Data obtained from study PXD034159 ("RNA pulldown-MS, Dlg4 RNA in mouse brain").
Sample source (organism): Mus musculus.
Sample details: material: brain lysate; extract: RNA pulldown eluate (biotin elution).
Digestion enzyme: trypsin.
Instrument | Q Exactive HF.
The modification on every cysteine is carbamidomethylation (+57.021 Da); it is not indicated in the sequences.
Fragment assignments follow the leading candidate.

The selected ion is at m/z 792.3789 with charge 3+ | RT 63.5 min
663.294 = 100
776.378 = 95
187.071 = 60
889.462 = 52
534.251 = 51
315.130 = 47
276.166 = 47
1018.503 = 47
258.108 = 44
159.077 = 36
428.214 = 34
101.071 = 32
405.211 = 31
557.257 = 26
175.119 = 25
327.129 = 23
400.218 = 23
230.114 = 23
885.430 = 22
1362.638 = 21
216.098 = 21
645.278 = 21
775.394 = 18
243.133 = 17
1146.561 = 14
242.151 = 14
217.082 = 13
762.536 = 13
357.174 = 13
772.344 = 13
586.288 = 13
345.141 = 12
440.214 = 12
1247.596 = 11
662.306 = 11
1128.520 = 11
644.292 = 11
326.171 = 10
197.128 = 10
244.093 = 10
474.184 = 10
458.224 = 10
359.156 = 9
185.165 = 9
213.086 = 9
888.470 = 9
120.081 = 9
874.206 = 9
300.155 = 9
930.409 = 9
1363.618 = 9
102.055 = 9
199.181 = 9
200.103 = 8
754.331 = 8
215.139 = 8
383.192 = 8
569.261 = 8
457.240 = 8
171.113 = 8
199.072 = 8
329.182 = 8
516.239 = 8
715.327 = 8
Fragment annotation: {"101.071": "imm(Q)", "102.055": "imm(E)", "159.077": "a2", "171.113": "int(GL)", "175.119": "y1", "187.071": "b2", "199.072": "int(ES-18)", "200.103": "int(AAG)", "215.139": "int(LE-28)", "216.098": "int(SQ)", "217.082": "int(ES)", "230.114": "a3", "242.151": "int(QL)", "243.133": "int(LE)", "244.093": "int(QD)", "258.108": "b3", "276.166": "y2", "300.155": "int(GLE)", "315.130": "b4", "327.129": "int(ESQ-18)", "329.182": "int(SQL)", "345.141": "int(ESQ)", "357.174": "int(LQD)", "359.156": "int(TQE)", "400.218": "a5", "405.211": "y3", "428.214": "b5", "457.240": "int(SQLQ)", "458.224": "int(LESQ)", "474.184": "int(DTQE)", "516.239": "y4-18", "534.251": "y4", "557.257": "b6", "644.292": "b7", "645.278": "y5-18", "663.294": "y5", "754.331": "b8-18", "772.344": "b8", "776.378": "y6", "885.430": "b9", "889.462": "y7", "1018.503": "y8", "1128.520": "b11", "1146.561": "y9", "1362.638": "y11"}
Putative peptide: DAAGLESQLQDTQELLQ(deam)EETR
Assignment confidence: high
Other candidates: nothing close
Chemical formula: C97H159N27O42 | Calculated mass: 2374.1136 Da | Error: +0.5 ppm | Backbone bonds with an ion: 19 of 20 | Taxon: Mus musculus | Neutral mass: 2374.115 Da | Order not shown by the fragments: D1-A2